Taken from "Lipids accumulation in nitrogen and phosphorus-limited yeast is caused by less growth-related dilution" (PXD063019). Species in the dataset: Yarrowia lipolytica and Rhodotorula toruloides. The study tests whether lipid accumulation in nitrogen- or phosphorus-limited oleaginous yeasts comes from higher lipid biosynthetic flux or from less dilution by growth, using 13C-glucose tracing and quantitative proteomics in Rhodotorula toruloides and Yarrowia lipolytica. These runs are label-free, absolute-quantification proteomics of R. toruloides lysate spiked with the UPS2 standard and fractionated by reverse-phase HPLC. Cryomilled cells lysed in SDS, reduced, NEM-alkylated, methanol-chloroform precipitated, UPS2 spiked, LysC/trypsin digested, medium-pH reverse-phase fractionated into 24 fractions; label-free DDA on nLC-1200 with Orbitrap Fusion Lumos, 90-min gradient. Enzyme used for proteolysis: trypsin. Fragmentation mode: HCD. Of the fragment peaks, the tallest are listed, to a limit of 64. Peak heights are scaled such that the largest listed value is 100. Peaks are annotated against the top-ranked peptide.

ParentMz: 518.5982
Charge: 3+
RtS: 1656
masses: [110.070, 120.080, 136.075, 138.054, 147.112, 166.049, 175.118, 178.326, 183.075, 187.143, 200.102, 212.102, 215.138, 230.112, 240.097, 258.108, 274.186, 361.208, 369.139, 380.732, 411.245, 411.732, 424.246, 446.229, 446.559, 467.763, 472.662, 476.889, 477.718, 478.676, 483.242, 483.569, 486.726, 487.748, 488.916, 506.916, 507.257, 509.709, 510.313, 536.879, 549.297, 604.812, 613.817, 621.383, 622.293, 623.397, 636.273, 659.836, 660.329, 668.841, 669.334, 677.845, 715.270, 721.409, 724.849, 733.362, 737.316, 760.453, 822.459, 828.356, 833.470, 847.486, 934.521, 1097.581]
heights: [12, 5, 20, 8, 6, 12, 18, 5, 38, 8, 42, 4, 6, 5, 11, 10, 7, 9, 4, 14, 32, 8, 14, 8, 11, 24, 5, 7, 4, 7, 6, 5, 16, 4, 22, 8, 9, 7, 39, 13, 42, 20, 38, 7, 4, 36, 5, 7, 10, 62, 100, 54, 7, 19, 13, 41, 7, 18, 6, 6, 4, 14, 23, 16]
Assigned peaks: {"y1+": 175.118, "y2+": 274.186, "y3+": 411.245, "y4+": 510.313, "y5+": 623.397, "y6+": 760.453, "y6++": 380.732, "y7+": 847.486, "y7++": 424.246, "y8+": 934.521, "y8++": 467.763, "y9+": 1097.581, "y9++": 549.297, "y10++": 613.817, "y11++": 677.845, "b2+": 200.102, "y10-H2O++": 604.812, "y11-H2O++": 668.841, "y11-NH3++": 669.334, "y12-NH3++": 733.362, "b2-NH3+": 183.075, "internal QE-CO": 230.112, "internal QE-H2O": 240.097, "internal QE": 258.108, "immonium H": 110.070, "immonium Y": 136.075}
Call: AQQEYSSHLVHVR - 99%
Mods: none; Chemical formula: C67H104N22O21; Monoisotopic mass: 1552.7746 Da; Share of listed intensity explained: 71%; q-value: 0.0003